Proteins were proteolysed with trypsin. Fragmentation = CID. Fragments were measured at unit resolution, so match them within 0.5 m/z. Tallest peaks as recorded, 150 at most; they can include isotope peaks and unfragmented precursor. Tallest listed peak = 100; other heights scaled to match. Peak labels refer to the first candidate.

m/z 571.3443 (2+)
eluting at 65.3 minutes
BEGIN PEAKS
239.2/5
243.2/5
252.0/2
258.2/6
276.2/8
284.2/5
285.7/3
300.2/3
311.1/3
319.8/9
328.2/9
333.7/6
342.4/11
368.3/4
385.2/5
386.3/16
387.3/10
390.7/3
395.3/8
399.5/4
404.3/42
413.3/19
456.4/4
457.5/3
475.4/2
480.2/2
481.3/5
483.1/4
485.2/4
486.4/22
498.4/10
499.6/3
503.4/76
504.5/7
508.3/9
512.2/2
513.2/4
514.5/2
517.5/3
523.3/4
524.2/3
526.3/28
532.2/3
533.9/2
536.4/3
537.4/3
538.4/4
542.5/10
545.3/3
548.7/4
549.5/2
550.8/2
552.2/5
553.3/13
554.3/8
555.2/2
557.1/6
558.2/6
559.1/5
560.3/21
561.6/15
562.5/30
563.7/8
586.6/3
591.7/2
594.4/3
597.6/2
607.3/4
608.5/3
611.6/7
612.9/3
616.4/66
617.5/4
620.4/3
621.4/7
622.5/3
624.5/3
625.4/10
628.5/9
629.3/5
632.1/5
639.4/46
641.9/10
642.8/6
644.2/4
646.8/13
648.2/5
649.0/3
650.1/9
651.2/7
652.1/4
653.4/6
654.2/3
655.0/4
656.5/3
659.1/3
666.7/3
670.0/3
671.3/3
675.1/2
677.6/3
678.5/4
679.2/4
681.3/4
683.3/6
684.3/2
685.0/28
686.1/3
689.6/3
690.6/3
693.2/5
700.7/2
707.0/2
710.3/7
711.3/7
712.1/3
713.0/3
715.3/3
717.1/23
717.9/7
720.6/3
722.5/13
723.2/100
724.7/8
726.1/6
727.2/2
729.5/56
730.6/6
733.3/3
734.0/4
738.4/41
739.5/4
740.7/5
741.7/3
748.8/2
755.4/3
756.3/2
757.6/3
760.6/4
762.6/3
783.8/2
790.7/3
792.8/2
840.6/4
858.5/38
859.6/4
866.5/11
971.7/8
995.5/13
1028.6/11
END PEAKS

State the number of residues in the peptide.
Number of residues: 10.

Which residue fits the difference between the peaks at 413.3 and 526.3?
The interval measures 113.0 and matches leucine or isoleucine (L/I), residue mass 113.1.

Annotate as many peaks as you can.
503.4: y(4), 616.4: y(5), 729.5: y(6), 639.4: b(6), 404.3: y(3), 738.4: b(7), 858.5: y(7), 562.5: precursor-H2O^2, 526.3: b(5), 486.4: y(8)^2, 413.3: b(4), 995.5: b(9), 1028.6: y(9), 866.5: b(8), 508.3: b(5)-H2O, 971.7: y(8), 276.2: y(2), 621.4: b(6)-H2O, 504.5: y(4) isotope, 258.2: y(2)-H2O, 730.6: y(6) isotope, 284.2: b(3), 385.2: a(4), 617.5: y(5) isotope, 739.5: b(7) isotope, 859.6: y(7) isotope, 622.5: b(6)-H2O isotope

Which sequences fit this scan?
  LGLELLVQEK (prob. 99%)

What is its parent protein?
alanine--glyoxylate transaminase (A0A8W8JVV6), residues 341 to 350 (shared; other genes: 5).

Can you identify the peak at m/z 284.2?
The signal at m/z 284.2 is annotated b(3): the first 3 residues (LGL), charge 1+.

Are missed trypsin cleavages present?
None.